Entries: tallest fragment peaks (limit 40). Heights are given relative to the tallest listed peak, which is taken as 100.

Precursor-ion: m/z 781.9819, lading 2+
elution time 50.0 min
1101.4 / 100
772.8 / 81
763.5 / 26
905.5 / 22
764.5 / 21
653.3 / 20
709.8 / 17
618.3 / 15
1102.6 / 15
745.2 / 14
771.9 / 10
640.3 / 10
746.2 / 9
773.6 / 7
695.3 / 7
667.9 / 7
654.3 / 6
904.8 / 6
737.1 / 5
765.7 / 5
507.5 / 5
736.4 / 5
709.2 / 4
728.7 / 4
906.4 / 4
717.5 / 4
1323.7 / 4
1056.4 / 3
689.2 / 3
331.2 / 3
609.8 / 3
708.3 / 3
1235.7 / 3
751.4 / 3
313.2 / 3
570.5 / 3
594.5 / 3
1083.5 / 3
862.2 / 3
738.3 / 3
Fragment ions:
y5: 507.5
y6 +S: 594.5
y7 +T: 695.3
y9 +PI: 905.5
y11 +PV: 1101.4
y12 +K[Label:13C(6)]: 1235.7
y12++: 618.3
y13++ +V: 667.9
y14++ +V: 717.5
b10: 1056.4
b13 +PAV: 1323.7
y11-H2O: 1083.5
b6-H2O: 640.3
b13-H2O++: 653.3
precursor-H2O++: 772.8
y9 13C: 906.4
y11 13C: 1102.6
Candidate: EVVK[Label:13C(6)]PVPITSPAVSK[Label:13C(6)] - very high
Modified residues: a heavy SILAC label on K4 and a heavy SILAC label on K15 | Molecular formula: C59[13C]12H123N17O21 | Calculated mass: 1561.9482 Da | Mass error: +0.7 ppm | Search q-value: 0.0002

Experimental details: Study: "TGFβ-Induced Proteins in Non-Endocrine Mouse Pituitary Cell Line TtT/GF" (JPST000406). Organism(s): Mus musculus. Sample conditions: strain: TtT/GF; material: cultured cells; silac mix: vehicle (light) and TGFβ (heavy); fraction: fraction 23. Digestion enzyme: trypsin. The experiment used LTQ Orbitrap as its mass spectrometer. Fragment tolerance: 0.5 m/z.